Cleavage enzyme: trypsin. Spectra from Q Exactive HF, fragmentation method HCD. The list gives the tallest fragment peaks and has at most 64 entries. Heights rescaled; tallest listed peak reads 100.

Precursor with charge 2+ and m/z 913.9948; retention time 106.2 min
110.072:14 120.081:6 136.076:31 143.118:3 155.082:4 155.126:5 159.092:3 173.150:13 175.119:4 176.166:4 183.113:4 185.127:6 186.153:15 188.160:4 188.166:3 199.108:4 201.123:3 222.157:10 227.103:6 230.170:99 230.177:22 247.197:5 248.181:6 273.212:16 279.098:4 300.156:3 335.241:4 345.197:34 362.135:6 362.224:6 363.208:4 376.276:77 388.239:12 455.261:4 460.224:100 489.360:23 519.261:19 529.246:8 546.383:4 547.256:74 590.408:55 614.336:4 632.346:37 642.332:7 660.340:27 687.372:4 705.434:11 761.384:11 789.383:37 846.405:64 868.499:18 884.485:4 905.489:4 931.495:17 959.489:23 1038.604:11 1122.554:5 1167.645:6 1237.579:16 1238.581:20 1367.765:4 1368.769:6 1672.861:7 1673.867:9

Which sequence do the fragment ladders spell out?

Precursor: m/z 913.9948; charge: 2+; neutral mass: 1825.975 Da.

Stepping through the y ions from the C-terminus, beginning from water plus a proton (19.018):
y1 376.276: +357.258 = K(+229.16)
y2 489.360: +113.084 = L/I
y3 590.408: +101.048 = T
y4 705.434: +115.026 = D
y5 868.499: +163.065 = Y
y7 1038.604: +170.105 = a gap (could be A + V, or G + L/I, in either order)
y8 1167.645: +129.041 = E
y10 1367.765: +200.120 = a gap (could be L/I + S, or T + V, in either order)
The gap from the last y ion to the whole peptide (MH+) is 459.22, which corresponds to maybe D + D, after taking off the terminal +229.16

Series: b; read from: N-terminus; start: a proton (1.007):
b1 345.197: +344.190 = D with the terminal +229.16
b2 460.224: +115.027 = D
b3 547.256: +87.032 = S
b4 660.340: +113.084 = L/I
b5 789.383: +129.043 = E
b6 846.405: +57.022 = G
b7 959.489: +113.084 = L/I
b8 1122.554: +163.065 = Y
b9 1237.579: +115.025 = D
What is left from the last b ion to MH+ less water: 571.39 = a stretch of undetermined residues

The spectrum is assigned to (+229.16)-DDSIEGIYDTLK(+229.16), calculated mass 1825.972 Da. The masses do not tell L from I, so that choice is not read from the ladders.

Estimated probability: 0.99
What each peak is: 136.076 imm. Y, 183.113 SI-H2O internal, 201.123 SI internal, 230.170 whole tag, 279.098 YD internal, 300.156 IEG internal, 345.197 b1, 376.276 y1, 460.224 b2, 489.360 y2, 519.261 a3, 529.246 b3-H2O, 547.256 b3, 590.408 y3, 632.346 a4, 642.332 b4-H2O, 660.340 b4, 705.434 y4, 761.384 a5, 789.383 b5, 846.405 b6, 868.499 y5, 931.495 a7, 959.489 b7, 1038.604 y7, 1122.554 b8, 1167.645 y8, 1237.579 b9, 1238.581 b9 isotope, 1367.765 y10, 1368.769 y10 isotope